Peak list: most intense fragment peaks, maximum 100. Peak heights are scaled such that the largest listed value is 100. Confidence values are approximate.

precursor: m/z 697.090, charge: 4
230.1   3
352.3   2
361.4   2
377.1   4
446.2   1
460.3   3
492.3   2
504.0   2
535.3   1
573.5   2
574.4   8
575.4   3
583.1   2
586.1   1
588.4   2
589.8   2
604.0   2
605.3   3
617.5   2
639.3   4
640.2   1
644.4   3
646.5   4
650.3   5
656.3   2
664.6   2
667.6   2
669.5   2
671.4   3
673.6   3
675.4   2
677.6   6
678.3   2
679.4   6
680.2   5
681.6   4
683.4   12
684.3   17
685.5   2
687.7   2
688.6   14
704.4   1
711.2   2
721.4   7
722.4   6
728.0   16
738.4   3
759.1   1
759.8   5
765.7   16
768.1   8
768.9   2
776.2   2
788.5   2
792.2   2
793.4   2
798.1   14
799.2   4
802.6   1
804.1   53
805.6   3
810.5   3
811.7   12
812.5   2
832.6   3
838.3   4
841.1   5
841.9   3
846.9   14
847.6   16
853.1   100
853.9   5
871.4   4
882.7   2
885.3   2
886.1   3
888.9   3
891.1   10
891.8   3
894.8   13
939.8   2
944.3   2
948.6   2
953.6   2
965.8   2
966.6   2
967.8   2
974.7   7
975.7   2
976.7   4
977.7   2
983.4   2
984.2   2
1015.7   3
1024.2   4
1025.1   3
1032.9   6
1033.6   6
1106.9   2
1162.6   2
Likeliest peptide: NDFDLTKGDGTSNEDRISVFNSVVR, probability 0.99
Theoretical neutral mass: 2784.3315 Da | Bond coverage: 11 of 24 | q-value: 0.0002 | Measured neutral mass: 2784.331 Da
Assigned peaks: 460.3 (y4+) | 574.4 (y5+) | 721.4 (y6+) | 768.1 (y13++) | 811.7 (y14++) | 976.7 (y18++) | 728.0 (y20+++) | 765.7 (y21+++) | 804.1 (y22+++) | 230.1 (b2+) | 377.1 (b3+) | 605.3 (b5+) | 683.4 (b13++) | 846.9 (y23-H2O+++) | 798.1 (y22-H2O+++ or y22-NH3+++) | 853.1 (y23+++ or y15-H2O++) | 575.4 (y5+ iso1)

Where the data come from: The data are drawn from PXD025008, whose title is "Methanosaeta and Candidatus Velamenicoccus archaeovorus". Proteins were digested with trypsin. Mass spectrometer LTQ Orbitrap Velos, fragmentation CID. MS2 resolution: low (0.5 m/z tolerance).